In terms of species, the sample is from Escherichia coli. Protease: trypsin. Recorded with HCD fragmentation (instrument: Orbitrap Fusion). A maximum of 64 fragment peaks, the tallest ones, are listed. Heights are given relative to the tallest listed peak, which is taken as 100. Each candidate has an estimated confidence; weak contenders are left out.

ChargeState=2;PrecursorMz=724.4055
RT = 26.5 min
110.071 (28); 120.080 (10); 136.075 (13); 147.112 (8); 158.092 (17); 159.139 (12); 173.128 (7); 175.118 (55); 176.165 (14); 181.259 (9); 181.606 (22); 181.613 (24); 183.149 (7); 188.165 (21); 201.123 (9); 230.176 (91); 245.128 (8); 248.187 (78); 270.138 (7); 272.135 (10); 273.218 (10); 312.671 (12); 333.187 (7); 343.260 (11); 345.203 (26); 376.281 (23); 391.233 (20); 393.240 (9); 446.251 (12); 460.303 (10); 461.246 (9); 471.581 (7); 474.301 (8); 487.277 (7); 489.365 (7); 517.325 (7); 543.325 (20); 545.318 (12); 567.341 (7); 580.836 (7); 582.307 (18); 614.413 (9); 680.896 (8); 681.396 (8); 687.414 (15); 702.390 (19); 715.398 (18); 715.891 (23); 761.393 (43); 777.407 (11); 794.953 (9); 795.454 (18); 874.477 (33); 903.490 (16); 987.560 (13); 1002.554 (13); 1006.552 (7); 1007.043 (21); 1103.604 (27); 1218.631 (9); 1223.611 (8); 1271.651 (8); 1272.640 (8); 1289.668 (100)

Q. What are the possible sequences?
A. (+229.16)-DTVSELLTANR
P(correct): 0.99

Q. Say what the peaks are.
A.
158.092 → y1-NH3
175.118 → y1
272.135 → y2-NH3
345.203 → b1
446.251 → b2
461.246 → y4
517.325 → a3
545.318 → b3
687.414 → y6
715.398 → prec-H2O^2+
715.891 → prec-NH3^2+
761.393 → b5
874.477 → b6
903.490 → y8
987.560 → b7
1002.554 → y9
1103.604 → y10

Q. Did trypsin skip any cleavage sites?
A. It has none.